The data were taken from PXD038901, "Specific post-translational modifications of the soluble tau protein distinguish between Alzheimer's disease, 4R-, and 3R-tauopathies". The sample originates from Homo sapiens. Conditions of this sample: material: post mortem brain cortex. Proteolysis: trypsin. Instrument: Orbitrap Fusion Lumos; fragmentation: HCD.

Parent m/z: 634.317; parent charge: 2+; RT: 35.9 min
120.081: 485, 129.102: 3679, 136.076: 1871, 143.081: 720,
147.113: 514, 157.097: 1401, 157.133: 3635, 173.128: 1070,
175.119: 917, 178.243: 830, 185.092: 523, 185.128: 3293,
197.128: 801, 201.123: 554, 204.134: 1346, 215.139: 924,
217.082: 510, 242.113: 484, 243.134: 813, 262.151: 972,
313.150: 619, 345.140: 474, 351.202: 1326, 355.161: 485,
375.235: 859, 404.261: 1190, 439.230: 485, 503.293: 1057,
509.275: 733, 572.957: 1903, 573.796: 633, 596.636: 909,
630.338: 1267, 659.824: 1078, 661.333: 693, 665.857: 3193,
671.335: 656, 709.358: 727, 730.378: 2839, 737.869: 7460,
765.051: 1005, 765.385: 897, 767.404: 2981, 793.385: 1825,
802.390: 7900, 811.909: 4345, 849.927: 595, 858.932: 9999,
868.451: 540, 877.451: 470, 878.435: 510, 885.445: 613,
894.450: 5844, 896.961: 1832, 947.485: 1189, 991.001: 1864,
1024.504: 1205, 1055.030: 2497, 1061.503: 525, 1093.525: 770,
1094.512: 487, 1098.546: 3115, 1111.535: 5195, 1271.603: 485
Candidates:
  (+43.01)-ISEQTYQLSR [strong, 85%]
Modified residues: carbamylation on the N-terminus
Elemental formula: C53H86N16O20
Theoretical neutral mass: 1266.6204 Da
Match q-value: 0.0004
Protein: Syntaxin-binding protein 1 (STXBP1, P61764)
Peak labels: {"1111.535": "y9", "129.102": "a1", "767.404": "y6", "136.076": "immonium Y", "157.097": "b1", "1024.504": "y8", "503.293": "y4", "262.151": "y2", "175.119": "y1", "375.235": "y3", "1093.525": "b9", "878.435": "y7-NH3", "1094.512": "y9-NH3", "439.230": "y7-H2O++", "355.161": "b3-H2O", "345.140": "SEQ internal", "877.451": "y7-H2O"}